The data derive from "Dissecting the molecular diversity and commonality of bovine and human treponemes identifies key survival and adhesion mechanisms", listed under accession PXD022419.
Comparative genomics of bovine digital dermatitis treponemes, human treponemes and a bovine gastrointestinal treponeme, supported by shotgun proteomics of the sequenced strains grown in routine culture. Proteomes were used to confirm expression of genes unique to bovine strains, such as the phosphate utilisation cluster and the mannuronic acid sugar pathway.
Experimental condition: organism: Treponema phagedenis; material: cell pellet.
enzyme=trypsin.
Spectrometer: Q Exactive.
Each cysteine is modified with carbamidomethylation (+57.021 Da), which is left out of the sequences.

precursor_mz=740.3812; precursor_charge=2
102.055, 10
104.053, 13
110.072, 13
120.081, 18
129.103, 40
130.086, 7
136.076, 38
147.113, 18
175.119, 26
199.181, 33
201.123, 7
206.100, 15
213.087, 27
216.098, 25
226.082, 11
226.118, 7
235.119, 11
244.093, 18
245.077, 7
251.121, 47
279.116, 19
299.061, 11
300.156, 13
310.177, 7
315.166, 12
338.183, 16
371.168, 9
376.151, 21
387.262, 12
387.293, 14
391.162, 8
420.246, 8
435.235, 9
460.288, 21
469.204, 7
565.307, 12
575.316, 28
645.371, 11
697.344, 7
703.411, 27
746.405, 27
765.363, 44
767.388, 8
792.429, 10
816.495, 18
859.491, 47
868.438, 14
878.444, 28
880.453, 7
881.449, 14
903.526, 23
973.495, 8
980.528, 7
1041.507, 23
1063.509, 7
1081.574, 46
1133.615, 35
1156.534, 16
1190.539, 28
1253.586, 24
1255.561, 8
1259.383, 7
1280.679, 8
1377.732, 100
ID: MFENVIEQQTIK [0.90]
Chemical formula: C65H106N16O21S
Theoretical neutral mass: 1478.7439 Da
Explained intensity: 20%
Backbone bonds with an ion: 4 of 11
Measured neutral mass: 1478.748 Da
Interpreted peaks: 102.055 [Imm-E] | 104.053 [Imm-M] | 120.081 [Imm-F] | 129.103 [y1-H2O] | 130.086 [y1-NH3] | 147.113 [y1] | 251.121 [a2] | 279.116 [b2] | 746.405 [y6] | 859.491 [y7]